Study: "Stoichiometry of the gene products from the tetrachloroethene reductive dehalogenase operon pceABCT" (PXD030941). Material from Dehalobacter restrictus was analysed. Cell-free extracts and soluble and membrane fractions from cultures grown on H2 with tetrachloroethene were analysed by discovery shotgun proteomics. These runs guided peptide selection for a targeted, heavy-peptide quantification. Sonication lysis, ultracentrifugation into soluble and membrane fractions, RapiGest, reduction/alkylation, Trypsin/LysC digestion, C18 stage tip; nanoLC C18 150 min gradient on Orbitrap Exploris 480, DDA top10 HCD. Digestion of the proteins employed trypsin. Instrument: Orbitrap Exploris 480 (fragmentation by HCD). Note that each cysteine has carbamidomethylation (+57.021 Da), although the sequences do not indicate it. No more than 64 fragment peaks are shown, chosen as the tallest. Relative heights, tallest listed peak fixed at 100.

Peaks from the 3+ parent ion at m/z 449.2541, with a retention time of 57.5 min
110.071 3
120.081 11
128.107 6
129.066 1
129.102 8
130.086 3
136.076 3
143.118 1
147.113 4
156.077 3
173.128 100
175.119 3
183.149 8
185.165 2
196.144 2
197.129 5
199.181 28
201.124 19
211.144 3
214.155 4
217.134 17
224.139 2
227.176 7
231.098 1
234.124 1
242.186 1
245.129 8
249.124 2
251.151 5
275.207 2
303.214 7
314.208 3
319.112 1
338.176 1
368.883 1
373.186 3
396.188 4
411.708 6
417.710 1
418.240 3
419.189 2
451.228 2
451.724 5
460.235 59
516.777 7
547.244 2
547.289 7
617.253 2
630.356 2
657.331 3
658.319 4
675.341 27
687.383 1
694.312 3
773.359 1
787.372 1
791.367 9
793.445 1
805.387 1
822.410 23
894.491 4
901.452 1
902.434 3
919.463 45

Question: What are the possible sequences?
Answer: SIIIPFQEDRK - 99%

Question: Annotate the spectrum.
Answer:
120.081 → imm. F
129.102 → y_1-H2O
130.086 → y_1-NH3
147.113 → y_1
173.128 → a_2
183.149 → IP-CO internal
199.181 → II-CO internal
201.124 → b_2
211.144 → IP internal
217.134 → PF-CO internal
227.176 → II internal
245.129 → PF internal
303.214 → y_2
314.208 → b_3
338.176 → y_5²⁺
373.186 → PFQ internal
411.708 → y_6²⁺
418.240 → y_3
451.228 → y_7-H2O²⁺
451.724 → y_7-NH3²⁺
460.235 → y_7²⁺
516.777 → y_8²⁺
547.289 → y_4
617.253 → PFQED internal
657.331 → y_5-H2O
658.319 → y_5-NH3
675.341 → y_5
773.359 → PFQEDR internal
805.387 → y_6-NH3
822.410 → y_6
901.452 → y_7-H2O
902.434 → y_7-NH3
919.463 → y_7

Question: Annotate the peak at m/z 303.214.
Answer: It is y_2 at m/z 303.214: the last 2 residues (RK), charge 1+.

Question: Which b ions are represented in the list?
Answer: b2 and b3.

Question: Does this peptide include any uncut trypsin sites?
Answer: n = 1; after R10.